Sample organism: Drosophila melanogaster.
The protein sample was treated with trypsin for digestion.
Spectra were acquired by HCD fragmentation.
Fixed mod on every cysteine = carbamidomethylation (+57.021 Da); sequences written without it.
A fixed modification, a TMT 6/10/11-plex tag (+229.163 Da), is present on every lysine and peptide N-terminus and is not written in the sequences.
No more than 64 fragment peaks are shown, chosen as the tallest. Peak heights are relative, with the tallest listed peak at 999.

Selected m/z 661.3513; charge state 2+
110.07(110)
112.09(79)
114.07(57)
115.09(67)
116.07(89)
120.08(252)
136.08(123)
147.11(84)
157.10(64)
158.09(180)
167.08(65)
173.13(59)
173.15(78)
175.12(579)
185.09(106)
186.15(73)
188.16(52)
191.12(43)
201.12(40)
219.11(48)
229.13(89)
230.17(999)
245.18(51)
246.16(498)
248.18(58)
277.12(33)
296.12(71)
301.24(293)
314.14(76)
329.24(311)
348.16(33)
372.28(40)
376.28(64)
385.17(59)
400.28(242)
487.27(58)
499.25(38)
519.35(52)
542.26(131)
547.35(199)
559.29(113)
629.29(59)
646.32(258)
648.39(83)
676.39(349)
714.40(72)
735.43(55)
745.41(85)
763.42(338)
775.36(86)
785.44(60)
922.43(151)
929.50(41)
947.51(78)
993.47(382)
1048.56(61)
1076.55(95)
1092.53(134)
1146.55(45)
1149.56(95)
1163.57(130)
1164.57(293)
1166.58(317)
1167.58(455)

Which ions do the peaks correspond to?
mz,ion
175.12,y1 +R
246.16,y2 +A
559.29,y5 +PSE
646.32,y6 +S
775.36,y7 +E
922.43,y8 +F
993.47,y9 +A
329.24,b1 +V
400.28,b2 +A
547.35,b3 +F
676.39,b4 +E
763.42,b5 +S
947.51,b7 +PS
1076.55,b8 +E
158.09,y1-NH3
229.13,y2-NH3
542.26,y5-NH3
629.29,y6-NH3
745.41,b5-H2O
929.50,b7-H2O
301.24,a1
372.28,a2
519.35,a3
648.39,a4
735.43,a5
1048.56,a8
157.10,int. SP-CO
167.08,int. SP-H2O
185.09,int. SP
191.12,int. AF-CO
219.11,int. AF
277.12,int. FE
296.12,int. ESP-H2O
314.14,int. ESP
348.16,int. AFE
385.17,int. PSEA
112.09,Imm-R-NH3
120.08,Imm-F
230.17,intact tag

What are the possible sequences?
VAFESPSEAR
Chance of being right: 99%

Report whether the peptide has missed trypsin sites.
No missed cleavages.